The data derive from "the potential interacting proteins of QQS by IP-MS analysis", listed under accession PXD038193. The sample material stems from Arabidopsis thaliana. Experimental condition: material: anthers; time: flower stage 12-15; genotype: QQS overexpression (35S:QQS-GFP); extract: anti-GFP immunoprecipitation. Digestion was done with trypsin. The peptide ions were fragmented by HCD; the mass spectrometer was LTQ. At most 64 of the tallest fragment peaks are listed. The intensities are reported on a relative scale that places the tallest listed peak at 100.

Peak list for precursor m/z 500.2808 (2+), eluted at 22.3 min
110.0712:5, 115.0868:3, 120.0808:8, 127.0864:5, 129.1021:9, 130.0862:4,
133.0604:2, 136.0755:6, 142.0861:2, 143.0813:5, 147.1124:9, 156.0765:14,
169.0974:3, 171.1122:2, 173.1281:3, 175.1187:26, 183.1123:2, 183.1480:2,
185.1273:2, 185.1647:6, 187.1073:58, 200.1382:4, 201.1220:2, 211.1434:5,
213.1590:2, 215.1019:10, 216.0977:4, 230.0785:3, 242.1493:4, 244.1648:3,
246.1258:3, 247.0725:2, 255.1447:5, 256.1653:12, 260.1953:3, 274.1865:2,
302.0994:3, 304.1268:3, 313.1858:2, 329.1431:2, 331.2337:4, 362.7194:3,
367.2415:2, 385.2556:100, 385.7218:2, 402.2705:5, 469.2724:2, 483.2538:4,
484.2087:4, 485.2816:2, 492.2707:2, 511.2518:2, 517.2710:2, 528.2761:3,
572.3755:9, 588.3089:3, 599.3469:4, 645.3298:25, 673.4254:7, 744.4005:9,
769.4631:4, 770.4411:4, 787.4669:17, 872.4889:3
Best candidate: AALVGALNDR
Confidence: 99%
Chemical formula: C42H74N14O14 | Calculated mass: 998.5509 Da | Precursor error: -3.8 ppm | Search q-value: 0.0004 | Precursor neutral mass: 998.547 Da | Cleavage: one end was not made by the enzyme
Annotation:
m/z 175.12: y1
m/z 645.33: y6
m/z 256.17: b3
m/z 744.40: y7
m/z 143.08: b2
m/z 115.09: a2
m/z 588.31: y5
m/z 517.27: y4